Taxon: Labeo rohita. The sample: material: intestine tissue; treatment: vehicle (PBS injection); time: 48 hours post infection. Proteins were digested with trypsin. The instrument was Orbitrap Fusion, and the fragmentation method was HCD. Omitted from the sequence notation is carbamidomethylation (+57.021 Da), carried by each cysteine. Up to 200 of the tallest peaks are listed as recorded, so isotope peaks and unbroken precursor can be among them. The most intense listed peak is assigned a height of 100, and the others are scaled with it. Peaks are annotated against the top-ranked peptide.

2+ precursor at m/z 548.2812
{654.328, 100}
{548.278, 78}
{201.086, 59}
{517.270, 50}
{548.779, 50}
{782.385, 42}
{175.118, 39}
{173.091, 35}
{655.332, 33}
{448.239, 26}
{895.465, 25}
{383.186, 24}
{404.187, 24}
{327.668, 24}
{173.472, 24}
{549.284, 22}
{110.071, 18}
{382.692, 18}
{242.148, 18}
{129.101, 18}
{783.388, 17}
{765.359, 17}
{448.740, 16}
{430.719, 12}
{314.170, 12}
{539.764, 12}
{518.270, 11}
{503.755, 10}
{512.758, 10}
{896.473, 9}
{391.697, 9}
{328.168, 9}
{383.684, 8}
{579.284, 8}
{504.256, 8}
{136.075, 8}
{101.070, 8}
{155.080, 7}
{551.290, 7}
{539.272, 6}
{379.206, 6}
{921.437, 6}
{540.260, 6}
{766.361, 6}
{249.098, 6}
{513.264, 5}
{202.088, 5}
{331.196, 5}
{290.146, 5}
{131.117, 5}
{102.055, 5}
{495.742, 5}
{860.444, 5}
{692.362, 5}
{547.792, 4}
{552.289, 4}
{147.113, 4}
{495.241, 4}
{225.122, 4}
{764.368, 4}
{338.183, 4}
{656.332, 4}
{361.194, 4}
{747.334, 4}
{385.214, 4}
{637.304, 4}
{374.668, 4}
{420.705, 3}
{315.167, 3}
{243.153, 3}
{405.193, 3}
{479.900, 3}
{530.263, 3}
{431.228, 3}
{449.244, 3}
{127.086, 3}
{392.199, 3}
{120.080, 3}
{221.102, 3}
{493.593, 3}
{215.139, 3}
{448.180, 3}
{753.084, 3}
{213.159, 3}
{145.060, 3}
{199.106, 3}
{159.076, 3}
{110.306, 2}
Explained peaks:
ion	m/z
y1 +R	175.12
y2 +D	290.15
y3 +N	404.19
y4 +L	517.27
y5 +H	654.33
y5²⁺	327.67
y6 +Q	782.39
y6²⁺	391.70
y7 +L	895.47
y7²⁺	448.24
y8²⁺ +E	512.76
b2 +AE	201.09
b3 +L	314.17
b5 +QH	579.28
b6 +L	692.36
b8 +ND	921.44
y5-NH3	637.30
y6-NH3	765.36
y6-H2O²⁺	382.69
y6-NH3²⁺	383.19
y8-H2O²⁺	503.76
a2	173.09
a5	551.29
prec-H2O²⁺	539.27
prec-NH3²⁺	539.76
prec²⁺	548.28
int. LQ	242.15
int. LQH	379.21
Q immonium	101.07
E immonium	102.06
H immonium	110.07
b2 13C	202.09
int. LQ 13C	243.15
y5²⁺ 13C	328.17
y6-NH3²⁺ 13C	383.68
y6²⁺ 13C	392.20
y3 13C	405.19
y7²⁺ 13C	448.74
y7²⁺ 13C2	449.24
y8-H2O²⁺ 13C	504.26
y8²⁺ 13C	513.26
y4 13C	518.27
prec-NH3²⁺ 13C	540.26
prec²⁺ 13C	548.78
prec²⁺ 13C2	549.28
a5 13C	552.29
y5 13C	655.33
y5 13C2	656.33
y6-NH3 13C	766.36
y6 13C	783.39
y7 13C	896.47
Ranked matches:
  AELQHLNDR, probability 0.99
PTMs: none; Molecular formula: C45H74N16O16; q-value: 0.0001; Measured neutral mass: 1094.548 Da